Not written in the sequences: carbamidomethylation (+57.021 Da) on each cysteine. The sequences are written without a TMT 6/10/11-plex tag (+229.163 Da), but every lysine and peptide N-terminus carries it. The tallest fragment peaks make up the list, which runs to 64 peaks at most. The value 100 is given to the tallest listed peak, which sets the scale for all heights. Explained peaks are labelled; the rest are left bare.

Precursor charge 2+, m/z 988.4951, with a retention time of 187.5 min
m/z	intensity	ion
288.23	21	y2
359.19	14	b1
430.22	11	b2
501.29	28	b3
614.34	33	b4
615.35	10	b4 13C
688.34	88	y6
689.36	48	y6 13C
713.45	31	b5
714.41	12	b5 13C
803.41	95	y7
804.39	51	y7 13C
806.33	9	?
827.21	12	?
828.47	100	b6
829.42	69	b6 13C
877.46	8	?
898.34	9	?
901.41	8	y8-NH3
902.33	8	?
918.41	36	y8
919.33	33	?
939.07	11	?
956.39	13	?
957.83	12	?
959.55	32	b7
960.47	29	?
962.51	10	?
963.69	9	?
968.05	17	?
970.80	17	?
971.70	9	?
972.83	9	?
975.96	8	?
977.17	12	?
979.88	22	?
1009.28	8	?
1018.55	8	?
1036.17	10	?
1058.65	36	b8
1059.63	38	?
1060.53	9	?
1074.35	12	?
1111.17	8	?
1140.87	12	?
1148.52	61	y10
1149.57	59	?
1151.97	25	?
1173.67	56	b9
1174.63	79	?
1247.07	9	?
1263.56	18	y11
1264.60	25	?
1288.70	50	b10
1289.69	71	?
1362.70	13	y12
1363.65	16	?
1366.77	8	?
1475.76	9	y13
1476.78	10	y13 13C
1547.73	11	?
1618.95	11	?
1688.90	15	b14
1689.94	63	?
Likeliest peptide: EAALVDMVN[Deamidated]DGVEDLR
Reliability: 99%
Chemical formula: C80[13C]4H139N20[15N]O31S; Matched intensity: 56%; Bonds covered: 11 of 15; Measured neutral mass: 1974.976 Da

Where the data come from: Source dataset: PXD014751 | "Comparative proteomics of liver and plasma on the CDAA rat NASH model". Sample origin: Rattus norvegicus. Experimental condition: strain: Han Wistar (RjHan:WI); time: 12 weeks on diet; diet: CDAA and CSAA animals mixed in one TMT plex. Proteolysis: trypsin. Instrument: Orbitrap Fusion Lumos (fragmentation by CID). Fragment masses are of low resolution, good to about 0.5 m/z.